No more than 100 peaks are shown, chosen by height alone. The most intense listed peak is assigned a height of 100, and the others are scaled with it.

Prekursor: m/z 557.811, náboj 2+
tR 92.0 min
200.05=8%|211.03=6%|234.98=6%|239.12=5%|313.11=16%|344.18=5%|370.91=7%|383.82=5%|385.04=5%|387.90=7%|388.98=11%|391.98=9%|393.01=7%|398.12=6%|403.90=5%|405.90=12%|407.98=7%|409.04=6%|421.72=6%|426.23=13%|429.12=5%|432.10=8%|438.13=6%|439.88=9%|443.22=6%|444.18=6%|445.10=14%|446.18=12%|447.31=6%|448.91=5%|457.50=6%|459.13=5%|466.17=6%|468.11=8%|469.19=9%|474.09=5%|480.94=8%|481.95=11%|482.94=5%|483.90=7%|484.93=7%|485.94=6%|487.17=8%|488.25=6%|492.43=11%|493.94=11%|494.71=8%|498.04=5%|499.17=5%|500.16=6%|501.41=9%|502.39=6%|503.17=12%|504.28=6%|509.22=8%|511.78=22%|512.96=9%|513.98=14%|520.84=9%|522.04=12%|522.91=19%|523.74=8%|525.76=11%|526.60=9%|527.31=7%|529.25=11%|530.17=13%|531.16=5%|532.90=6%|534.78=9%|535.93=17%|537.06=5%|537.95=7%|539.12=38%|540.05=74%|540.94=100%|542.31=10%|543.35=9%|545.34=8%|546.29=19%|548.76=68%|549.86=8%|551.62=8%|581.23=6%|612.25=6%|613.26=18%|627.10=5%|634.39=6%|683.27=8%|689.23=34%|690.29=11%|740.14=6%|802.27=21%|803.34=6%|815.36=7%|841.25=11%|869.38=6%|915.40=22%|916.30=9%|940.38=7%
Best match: AQLLWAWAR (prob. 99%)
Modifications: none; Formula: C54H79N15O11; Matched intensity: 22%; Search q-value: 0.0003; From protein: HTH-type transcriptional regulator MalT (malT, Q8X701); Residues: 577-585; Taxon: Escherichia coli; Order taken from the database: A1-Q2
Peak assignments:
200.05  b2
313.11  b3
426.23  b4
432.10  y3
503.17  y4
548.76  prec-H2O++
612.25  b5
683.27  b6
689.23  y5
690.29  y5 13C
802.27  y6
803.34  y6 13C
869.38  b7
915.40  y7
916.30  y7 13C
940.38  b8

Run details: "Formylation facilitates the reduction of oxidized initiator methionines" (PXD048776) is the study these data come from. The material is from Escherichia coli. The sample: method: C18 nanoLC, Orbitrap Fusion Lumos, positive mode, DDA CID. The protease used was trypsin. Fragmentation was done with CID. Fragments were measured at unit resolution, so match them within 0.5 m/z.